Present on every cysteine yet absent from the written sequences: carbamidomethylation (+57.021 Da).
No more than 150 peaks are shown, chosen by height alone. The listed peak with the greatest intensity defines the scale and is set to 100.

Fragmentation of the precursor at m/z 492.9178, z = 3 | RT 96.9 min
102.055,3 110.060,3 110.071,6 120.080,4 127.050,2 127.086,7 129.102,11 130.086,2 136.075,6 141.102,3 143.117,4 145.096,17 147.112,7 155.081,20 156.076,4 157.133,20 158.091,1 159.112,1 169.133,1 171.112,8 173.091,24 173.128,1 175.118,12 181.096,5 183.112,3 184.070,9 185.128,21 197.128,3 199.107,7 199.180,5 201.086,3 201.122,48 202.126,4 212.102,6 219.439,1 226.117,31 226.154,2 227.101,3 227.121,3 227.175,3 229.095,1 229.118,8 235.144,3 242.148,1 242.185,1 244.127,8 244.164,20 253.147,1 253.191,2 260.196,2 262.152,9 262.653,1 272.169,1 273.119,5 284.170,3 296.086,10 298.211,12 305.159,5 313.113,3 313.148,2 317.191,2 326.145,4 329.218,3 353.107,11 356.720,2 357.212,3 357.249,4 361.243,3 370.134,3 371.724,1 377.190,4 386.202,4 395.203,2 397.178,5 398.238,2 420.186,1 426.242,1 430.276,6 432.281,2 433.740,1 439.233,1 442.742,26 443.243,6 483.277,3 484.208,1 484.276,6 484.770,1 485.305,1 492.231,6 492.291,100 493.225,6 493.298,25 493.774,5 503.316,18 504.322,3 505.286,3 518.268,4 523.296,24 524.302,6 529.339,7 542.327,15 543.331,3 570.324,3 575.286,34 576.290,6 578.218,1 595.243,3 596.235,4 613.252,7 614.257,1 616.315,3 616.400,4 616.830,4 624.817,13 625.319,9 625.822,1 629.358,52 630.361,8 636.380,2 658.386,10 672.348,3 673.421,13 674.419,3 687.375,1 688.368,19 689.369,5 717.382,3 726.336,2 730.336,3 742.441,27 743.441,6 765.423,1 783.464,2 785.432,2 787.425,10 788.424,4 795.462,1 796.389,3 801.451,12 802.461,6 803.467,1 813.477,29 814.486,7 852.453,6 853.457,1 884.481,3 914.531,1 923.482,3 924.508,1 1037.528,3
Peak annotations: y1 147.112; y2 284.170; y4 426.242; y5 523.296; y5++ 262.152; y6 636.380; y7 765.423; y8 852.453; y9 923.482; y10 1037.528; y12++ 624.817; b2 229.118; y1-H2O 129.102; y1-NH3 130.086; y13-H2O++ 672.348; a2 201.122; E immonium 102.055; H immonium 110.071; a2 13C 202.126; y5++ 13C 262.653; y5 13C 524.302; y12++ 13C 625.319; y12++ 13C2 625.822; y8 13C 853.457
Likeliest peptide: DLPNNASEIPAAHK
Reliability: 0.99
Modified residues: none
Monoisotopic mass: 1475.7369 Da
Precursor error: -3.6 ppm
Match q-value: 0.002
Order taken from the database: D1-L2, P3-N4

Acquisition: The protease here was trypsin. MS instrument: Q Exactive | fragmentation: HCD.